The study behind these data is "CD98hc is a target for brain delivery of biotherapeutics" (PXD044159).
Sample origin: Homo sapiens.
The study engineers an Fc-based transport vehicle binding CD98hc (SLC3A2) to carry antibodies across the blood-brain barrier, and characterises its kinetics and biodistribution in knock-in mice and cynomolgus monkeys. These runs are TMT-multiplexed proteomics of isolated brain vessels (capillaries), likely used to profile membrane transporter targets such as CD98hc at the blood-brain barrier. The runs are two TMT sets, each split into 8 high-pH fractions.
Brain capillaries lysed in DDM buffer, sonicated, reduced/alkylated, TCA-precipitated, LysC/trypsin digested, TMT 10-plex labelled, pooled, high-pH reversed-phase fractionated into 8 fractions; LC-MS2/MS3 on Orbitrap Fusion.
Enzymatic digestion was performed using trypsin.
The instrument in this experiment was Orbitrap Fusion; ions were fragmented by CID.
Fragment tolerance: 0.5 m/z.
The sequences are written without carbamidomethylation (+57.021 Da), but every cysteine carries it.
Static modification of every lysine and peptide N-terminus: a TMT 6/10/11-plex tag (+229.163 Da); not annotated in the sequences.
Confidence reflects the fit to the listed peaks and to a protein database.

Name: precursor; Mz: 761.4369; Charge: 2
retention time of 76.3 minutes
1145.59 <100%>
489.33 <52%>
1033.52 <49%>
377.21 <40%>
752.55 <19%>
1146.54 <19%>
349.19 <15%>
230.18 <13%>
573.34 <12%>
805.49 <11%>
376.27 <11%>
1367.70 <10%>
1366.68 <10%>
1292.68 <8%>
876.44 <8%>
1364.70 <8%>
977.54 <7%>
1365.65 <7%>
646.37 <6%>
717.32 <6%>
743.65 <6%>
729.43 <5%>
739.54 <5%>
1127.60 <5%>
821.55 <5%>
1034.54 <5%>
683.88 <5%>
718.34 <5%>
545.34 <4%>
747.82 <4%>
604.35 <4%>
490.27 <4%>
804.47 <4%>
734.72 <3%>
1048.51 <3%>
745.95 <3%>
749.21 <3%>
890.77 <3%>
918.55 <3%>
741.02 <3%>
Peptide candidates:
#1 FPATASNDLK	confident
PTMs: only the fixed ones | Molecular formula: C63[13C]8H114N14[15N]2O20 | Precursor error: -0.8 ppm | Share of listed intensity explained: 75% | Source protein: Broad substrate specificity ATP-binding cassette transporter ABCG2 (ABCG2, Q9UNQ0) | Position in protein: 20-29 | Neutral mass: 1520.859 Da
Matched peaks:
- a1, 349.19
- y1, 376.27
- b1, 377.21
- y2, 489.33
- y2+i, 490.27
- b3, 545.34
- y9^2, 573.34
- y3, 604.35
- b4, 646.37
- b5, 717.32
- precursor-H2O^2, 752.55
- b6, 804.47
- y5, 805.49
- y6, 876.44
- b7, 918.55
- y7, 977.54
- b8, 1033.52
- b8+i, 1034.54
- y8, 1048.51
- y9-H2O, 1127.60
- y9, 1145.59